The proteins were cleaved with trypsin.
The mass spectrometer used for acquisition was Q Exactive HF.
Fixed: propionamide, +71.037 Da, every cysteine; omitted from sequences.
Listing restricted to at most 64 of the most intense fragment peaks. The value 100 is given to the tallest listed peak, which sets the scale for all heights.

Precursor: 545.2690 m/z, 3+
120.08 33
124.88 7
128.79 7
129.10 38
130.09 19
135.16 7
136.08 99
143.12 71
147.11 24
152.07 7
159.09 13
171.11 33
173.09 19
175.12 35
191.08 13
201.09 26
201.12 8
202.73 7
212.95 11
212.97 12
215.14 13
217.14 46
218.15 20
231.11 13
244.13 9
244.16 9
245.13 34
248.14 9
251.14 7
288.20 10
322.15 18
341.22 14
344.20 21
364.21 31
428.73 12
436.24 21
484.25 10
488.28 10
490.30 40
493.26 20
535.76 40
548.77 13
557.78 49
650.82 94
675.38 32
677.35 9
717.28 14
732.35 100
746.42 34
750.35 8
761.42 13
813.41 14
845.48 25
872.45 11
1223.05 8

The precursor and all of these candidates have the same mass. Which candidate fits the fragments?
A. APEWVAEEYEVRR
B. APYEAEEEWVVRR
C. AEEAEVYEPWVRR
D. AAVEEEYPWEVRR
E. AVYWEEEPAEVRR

The peptide is AVYWEEEPAEVRR (E). Totals of matched b and y ions: 1 for A, 1 for B, 2 for C, 1 for D and 8 for E.

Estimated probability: 0.99
Assignments: y1 = 175.12, y6++ = 364.21, y7++ = 428.73, y8++ = 493.26, y9++ = 557.78, y10++ = 650.82, y11++ = 732.35, b2 = 171.11, y8-H2O++ = 484.25, y9-H2O++ = 548.77, a2 = 143.12, internal AE-CO = 173.09, internal AE = 201.09, Y immonium = 136.08, W immonium = 159.09